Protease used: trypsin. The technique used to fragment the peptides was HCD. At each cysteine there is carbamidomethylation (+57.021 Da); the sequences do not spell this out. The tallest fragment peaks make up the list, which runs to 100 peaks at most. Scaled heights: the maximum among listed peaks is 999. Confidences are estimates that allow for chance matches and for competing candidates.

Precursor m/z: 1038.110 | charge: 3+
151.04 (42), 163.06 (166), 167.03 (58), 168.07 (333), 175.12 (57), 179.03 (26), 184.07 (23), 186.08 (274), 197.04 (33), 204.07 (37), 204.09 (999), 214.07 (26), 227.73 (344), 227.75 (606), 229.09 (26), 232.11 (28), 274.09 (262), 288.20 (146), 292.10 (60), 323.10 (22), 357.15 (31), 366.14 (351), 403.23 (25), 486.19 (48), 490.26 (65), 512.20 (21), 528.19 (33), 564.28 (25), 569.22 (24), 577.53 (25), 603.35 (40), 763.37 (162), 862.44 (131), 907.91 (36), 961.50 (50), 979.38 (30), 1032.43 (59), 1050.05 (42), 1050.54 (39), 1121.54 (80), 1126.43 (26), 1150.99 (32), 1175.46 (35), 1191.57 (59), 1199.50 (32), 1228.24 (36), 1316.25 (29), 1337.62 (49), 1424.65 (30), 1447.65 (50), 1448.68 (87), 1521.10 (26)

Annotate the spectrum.
175.12 is y1, 288.20 is y2, 403.23 is y3, 490.26 is y4, 603.35 is y5, 763.37 is y6, 862.44 is y7, 961.50 is y8, 1121.54 is y9, 1337.62 is y11, 1424.65 is y12, 1199.50 is y21++, 229.09 is b2, 357.15 is b3, 486.19 is b4, 1175.46 is b21++, 1032.43 is prec-NH3+++

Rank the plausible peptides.
NNQETKPSDDENSDNSSECVVCLSDLR
Reliability: 99%

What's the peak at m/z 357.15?
The signal at m/z 357.15 corresponds to b3, namely the first 3 residues (NNQ), charge 1+.

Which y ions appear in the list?
y1, y2, y3, y4, y5, y6, y7, y8, y9, y11, y12 and y21.